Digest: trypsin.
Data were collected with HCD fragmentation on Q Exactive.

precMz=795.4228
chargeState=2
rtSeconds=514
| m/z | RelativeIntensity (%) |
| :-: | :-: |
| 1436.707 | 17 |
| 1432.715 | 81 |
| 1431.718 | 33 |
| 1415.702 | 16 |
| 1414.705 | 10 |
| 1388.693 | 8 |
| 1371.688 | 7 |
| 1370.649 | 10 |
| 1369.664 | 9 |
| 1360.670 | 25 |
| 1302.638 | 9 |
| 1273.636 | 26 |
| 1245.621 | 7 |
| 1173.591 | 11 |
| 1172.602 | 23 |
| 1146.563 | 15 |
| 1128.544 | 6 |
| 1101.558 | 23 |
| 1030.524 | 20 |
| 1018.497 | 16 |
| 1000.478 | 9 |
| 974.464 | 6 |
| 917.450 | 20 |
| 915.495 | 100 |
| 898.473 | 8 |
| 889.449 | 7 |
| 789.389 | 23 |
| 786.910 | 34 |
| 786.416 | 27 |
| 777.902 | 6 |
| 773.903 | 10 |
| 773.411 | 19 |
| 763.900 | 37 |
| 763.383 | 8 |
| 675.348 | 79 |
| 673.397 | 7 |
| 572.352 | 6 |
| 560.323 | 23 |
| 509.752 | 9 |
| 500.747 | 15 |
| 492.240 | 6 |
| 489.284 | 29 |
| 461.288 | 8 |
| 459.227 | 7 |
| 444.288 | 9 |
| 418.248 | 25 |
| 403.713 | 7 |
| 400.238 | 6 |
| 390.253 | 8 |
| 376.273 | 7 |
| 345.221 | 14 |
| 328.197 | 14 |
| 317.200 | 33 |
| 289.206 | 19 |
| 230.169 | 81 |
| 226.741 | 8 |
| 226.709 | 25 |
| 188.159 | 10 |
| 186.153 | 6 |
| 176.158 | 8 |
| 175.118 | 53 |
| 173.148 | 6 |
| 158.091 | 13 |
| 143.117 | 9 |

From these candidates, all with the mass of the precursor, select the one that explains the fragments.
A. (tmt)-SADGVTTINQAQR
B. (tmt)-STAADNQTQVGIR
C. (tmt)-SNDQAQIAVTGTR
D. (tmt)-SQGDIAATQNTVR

(B)

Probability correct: 0.99
Assignments:
mz,ion
175.118,y1
345.221,y3
444.288,y4
572.352,y5
673.397,y6
915.495,y8
1030.524,y9
1101.558,y10
1172.602,y11
1273.636,y12
317.200,b1
418.248,b2
489.284,b3
560.323,b4
675.348,b5
789.389,b6
917.450,b7
1018.497,b8
1146.563,b9
1245.621,b10
1302.638,b11
158.091,y1-17
328.197,y3-17
898.473,y8-17
400.238,b2-18
1000.478,b8-18
1128.544,b9-18
289.206,a1
390.253,a2
461.288,a3
889.449,a7
786.416,parent-18^2
786.910,parent-17^2
230.169,intact tag
1173.591,y11 iso1